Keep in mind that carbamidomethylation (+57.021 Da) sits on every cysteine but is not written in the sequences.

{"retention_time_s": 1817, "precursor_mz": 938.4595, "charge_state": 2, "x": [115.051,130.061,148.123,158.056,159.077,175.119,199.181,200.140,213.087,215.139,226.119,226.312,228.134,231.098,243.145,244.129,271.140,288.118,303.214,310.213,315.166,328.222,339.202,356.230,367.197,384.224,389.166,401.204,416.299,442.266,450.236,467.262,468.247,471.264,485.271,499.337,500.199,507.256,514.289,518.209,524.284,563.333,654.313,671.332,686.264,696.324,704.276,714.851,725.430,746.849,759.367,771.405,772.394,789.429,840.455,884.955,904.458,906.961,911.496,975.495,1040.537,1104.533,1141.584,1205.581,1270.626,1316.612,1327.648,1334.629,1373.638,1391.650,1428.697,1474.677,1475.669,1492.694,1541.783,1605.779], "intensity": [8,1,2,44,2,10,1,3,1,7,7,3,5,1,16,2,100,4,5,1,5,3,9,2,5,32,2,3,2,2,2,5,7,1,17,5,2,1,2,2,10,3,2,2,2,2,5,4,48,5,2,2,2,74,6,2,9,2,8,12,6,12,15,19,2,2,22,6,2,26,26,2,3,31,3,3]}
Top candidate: (carb)-NLLTGETEADPEM(ox)IKR
ID confidence: 85%
Alternative assignments: n/a
Precursor mass error: +0.0 ppm | Share of listed intensity explained: 90% | Cleavages seen: 14 of 15 | Protein match: Putative lipid scramblase CLPTM1 (Clptm1, Q8VBZ3) | Position in protein: 210-225 | Organism: Mus musculus | Measured neutral mass: 1874.904 Da | Residues whose order the peaks leave open: P11-E12
Labelled peaks: y1 (175.119), y2 (303.214), y3 (416.299), y4 (563.333), y6 (789.429), y7 (904.458), y8 (975.495), y9 (1104.533), y10 (1205.581), y11 (1334.629), y12 (1391.650), y12^2+ (696.324), y13 (1492.694), y13^2+ (746.849), y14 (1605.779), b1 (158.056), b2 (271.140), b3 (384.224), b4 (485.271), b6 (671.332), y4-64 (499.337), y6-64 (725.430), y7-64 (840.455), y8-64 (911.496), y9-64 (1040.537), y10-64 (1141.584), y11-64 (1270.626), y11-18 (1316.612), y12-64 (1327.648), y12-18 (1373.638), y13-64 (1428.697), y13-18 (1474.677), y13-17 (1475.669), y13-64^2+ (714.851), y14-64 (1541.783), b3-17 (367.197), b4-18 (467.262), b4-17 (468.247), b5-18 (524.284), b6-17 (654.313), a1 (130.061), a2 (243.145), a3 (356.230), int. TG (159.077), int. DP (213.087), int. LT (215.139), int. ET (231.098), int. TGE (288.118), int. LLT-18 (310.213), int. LLT (328.222), int. TGET (389.166), int. LTGE (401.204)

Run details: Source organism: Mus musculus. Experimental condition: strain: NIH3T3; material: cell lysate; extract: biotinylated 20(S)-hydroxycholesterol probe pulldown. Proteins were subjected to digestion with trypsin. Fragmentation method: HCD.